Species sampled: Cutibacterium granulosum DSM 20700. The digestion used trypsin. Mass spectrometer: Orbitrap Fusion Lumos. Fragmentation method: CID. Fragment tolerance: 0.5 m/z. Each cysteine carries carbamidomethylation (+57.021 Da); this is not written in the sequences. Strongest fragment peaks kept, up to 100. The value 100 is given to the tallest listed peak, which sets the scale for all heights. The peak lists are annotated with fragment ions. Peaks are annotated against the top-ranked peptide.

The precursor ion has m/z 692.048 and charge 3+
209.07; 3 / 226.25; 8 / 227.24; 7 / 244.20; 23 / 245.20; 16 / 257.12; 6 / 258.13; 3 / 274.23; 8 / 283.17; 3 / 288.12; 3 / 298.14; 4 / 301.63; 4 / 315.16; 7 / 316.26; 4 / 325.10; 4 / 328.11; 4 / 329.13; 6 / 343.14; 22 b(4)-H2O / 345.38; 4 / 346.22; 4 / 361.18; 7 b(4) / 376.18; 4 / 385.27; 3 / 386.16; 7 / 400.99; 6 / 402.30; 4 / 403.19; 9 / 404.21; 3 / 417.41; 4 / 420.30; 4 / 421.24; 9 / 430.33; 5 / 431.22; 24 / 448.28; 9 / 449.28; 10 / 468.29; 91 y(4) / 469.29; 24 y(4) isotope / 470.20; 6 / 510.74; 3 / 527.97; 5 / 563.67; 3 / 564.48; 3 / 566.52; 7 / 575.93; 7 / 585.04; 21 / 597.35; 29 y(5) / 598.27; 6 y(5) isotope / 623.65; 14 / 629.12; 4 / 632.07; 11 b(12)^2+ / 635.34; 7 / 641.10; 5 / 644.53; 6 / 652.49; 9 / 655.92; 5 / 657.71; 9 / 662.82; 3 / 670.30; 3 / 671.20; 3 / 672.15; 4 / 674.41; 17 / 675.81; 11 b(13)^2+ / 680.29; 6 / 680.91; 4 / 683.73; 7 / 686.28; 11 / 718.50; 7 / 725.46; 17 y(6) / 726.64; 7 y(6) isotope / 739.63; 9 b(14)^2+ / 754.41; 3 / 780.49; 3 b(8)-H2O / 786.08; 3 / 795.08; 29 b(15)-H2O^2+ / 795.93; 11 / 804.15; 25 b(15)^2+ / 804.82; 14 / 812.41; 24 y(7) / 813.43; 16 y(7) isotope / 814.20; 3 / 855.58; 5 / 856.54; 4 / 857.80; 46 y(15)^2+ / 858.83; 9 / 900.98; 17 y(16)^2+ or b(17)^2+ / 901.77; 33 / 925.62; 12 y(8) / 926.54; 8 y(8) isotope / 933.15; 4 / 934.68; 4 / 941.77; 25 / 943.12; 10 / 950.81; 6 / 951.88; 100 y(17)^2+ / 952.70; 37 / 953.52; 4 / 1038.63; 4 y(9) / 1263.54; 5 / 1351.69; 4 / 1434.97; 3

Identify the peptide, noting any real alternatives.
TATSPVQIHTLLSQEPPVR - 0.98

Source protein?
Phenylalanine--tRNA ligase alpha subunit (pheS, U1F7P1), residues 188 to 206.

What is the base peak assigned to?
The peak at m/z 951.88 is the ion y(17)^2+, which here means the last 17 residues (TSPVQIHTLLSQEPPVR), charge 2+.